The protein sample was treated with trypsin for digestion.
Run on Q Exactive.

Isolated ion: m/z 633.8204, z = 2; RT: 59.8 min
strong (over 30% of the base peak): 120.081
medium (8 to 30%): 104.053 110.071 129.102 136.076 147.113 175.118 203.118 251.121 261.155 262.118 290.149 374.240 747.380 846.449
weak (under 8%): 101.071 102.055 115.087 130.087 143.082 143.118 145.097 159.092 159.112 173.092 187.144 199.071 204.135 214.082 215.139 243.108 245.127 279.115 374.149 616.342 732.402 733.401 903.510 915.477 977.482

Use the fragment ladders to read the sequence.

Since the precursor at m/z 633.8204 has charge 2+, its neutral mass is 1265.626 Da.

y ladder, starting at 19.018 for water plus a proton, read from the C-terminus:
y1 147.113: +128.095 = K
y2 204.135: +57.022 = G
y3 261.155: +57.020 = G
y4 374.240: +113.085 = L/I
y6 616.342: +242.102 = a gap that may be N + Q (this step gives no order)
y7 747.380: +131.038 = M
y8 846.449: +99.069 = V
y9 977.482: +131.033 = M
From the last y ion to the intact peptide (MH+): 289.15 = an unread stretch

Reading from the N-terminal end, the b series starts at a proton (1.007):
b2 143.082: +142.075 = perhaps A + A
b3 290.149: +147.067 = F

Putting the steps together: {142.075}FMVM{242.102}LGGK. This is not a full sequence. Mass does not tell L from I, so L stands for either.

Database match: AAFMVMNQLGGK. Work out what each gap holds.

- AA: calculated 142.074, observed 142.075
- NQ: calculated 242.102, observed 242.102
Whole peptide: calculated 1265.626 Da, measured 1265.626.

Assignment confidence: near certain, 99%
Annotated peaks:
120.081 immonium F
129.102 y1-H2O
290.149 b3
747.380 y7
846.449 y8
261.155 y3
147.113 y1
251.121 int(FM-CO)
374.240 y4
104.053 immonium M
130.087 y1-NH3
616.342 y6
115.087 a2
374.149 int(MNQ)
143.082 b2
101.071 immonium Q
977.482 y9
243.108 int(NQ)
279.115 int(FM)
204.135 y2